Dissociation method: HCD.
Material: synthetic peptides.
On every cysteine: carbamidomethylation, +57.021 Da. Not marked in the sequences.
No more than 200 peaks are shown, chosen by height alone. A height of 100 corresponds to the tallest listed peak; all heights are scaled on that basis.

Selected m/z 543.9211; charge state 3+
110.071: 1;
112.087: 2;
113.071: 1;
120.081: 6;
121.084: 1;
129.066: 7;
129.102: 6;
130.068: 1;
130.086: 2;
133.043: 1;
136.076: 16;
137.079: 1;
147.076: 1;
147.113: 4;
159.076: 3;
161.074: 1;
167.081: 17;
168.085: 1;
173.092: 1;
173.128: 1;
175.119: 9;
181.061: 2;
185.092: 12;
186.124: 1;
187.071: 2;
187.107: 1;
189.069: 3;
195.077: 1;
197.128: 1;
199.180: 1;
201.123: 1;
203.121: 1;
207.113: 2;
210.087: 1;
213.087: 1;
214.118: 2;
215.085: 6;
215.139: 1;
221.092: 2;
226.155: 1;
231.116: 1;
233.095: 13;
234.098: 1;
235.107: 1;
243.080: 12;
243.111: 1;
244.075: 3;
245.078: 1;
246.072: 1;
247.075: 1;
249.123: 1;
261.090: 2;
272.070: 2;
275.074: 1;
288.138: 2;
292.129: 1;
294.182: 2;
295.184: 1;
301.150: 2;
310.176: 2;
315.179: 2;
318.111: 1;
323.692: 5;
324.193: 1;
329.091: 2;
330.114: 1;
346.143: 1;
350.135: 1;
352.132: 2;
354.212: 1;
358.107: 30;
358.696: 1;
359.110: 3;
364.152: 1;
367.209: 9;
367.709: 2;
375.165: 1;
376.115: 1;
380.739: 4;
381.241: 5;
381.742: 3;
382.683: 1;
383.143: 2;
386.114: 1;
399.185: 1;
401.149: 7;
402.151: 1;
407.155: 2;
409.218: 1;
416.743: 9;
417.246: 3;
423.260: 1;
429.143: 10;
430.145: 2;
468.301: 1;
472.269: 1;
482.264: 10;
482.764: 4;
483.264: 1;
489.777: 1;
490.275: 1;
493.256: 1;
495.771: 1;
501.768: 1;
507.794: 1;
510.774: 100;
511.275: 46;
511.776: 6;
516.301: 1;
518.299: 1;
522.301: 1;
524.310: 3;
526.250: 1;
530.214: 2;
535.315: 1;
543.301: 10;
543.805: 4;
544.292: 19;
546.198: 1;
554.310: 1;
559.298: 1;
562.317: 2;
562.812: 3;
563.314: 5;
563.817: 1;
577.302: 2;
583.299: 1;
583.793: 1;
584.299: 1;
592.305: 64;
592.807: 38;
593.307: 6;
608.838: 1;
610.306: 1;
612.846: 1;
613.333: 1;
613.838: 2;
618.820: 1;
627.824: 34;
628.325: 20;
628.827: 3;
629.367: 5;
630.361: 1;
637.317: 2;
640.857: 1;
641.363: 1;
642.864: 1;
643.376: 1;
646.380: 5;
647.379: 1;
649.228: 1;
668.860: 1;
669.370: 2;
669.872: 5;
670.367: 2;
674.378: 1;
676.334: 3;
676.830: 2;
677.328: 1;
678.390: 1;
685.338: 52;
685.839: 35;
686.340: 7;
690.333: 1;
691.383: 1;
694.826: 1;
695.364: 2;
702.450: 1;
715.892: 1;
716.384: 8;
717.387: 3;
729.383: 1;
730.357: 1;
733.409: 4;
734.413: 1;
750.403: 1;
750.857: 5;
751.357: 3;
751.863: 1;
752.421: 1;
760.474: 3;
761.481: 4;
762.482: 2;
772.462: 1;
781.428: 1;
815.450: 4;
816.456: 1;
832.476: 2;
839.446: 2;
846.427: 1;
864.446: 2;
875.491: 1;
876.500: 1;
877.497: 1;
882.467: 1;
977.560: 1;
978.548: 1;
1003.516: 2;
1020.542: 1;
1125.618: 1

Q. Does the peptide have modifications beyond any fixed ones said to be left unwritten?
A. No, there is none to report.

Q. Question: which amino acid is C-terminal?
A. The residue is arginine (R).

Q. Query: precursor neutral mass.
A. 1628.741 Da, found by subtracting 1.00728 from the m/z and multiplying the difference by 3.

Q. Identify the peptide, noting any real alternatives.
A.
1) EMDAYGMVSPFARR | firm

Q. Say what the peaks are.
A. 112.087 imm(R-NH3); 120.081 imm(F); 121.084 imm(F) isotope; 136.076 imm(Y); 137.079 imm(Y) isotope; 159.076 internal DA-CO; 161.074 internal GM-CO; 167.081 internal SP-H2O; 168.085 internal SP-H2O isotope; 175.119 y_1; 185.092 internal SP; 187.071 internal DA; 187.107 internal VS; 189.069 internal GM; 203.121 internal MV-CO; 207.113 internal AY-CO; 221.092 internal YG; 231.116 internal MV; 233.095 a_2; 234.098 a_2 isotope; 235.107 internal AY; 243.080 b_2-H2O; 247.075 internal MD; 261.090 b_2; 288.138 internal GMV; 292.129 internal AYG; 315.179 y_5-NH3++; 318.111 internal MDA; 323.692 y_5++; 324.193 y_5++ isotope; 350.135 internal DAY; 352.132 internal YGM; 358.107 b_3-H2O; 358.696 y_6-NH3++; 359.110 b_3-H2O isotope; 367.209 y_6++; 367.709 y_6++ isotope; 376.115 b_3; 407.155 internal DAYG; 416.743 y_7++; 417.246 y_7++ isotope; 429.143 b_4-H2O; 430.145 b_4-H2O isotope; 472.269 internal PFAR; 482.264 y_8++; 482.764 y_8++ isotope; 483.264 y_8++ 2nd isotope; 501.768 y_9-H2O++; 510.774 y_9++; 511.275 y_9++ isotope; 511.776 y_9++ 2nd isotope; 583.299 y_10-H2O++; 583.793 y_10-NH3++; 584.299 y_10-NH3++ isotope; 592.305 y_10++; 592.807 y_10++ isotope; 593.307 y_10++ 2nd isotope; 618.820 y_11-H2O++; 627.824 y_11++; 628.325 y_11++ isotope; 628.827 y_11++ 2nd isotope; 646.380 y_5; 647.379 y_5 isotope; 649.228 b_6-H2O; 676.334 y_12-H2O++; 676.830 y_12-H2O++ isotope; 677.328 y_12-H2O++ 2nd isotope; 685.338 y_12++; 685.839 y_12++ isotope; 686.340 y_12++ 2nd isotope; 716.384 y_6-NH3; 717.387 y_6-NH3 isotope; 733.409 y_6; 734.413 y_6 isotope; 750.857 y_13++; 751.357 y_13++ isotope; 751.863 y_13++ 2nd isotope; 815.450 y_7-NH3; 816.456 y_7-NH3 isotope; 832.476 y_7; 1003.516 y_9-NH3; 1020.542 y_9

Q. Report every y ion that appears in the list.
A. y1, y5, y6, y7, y8, y9, y10, y11, y12 and y13.

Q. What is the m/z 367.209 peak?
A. Ion y_6++ is the peak at m/z 367.209: the last 6 residues (SPFARR), charge 2+.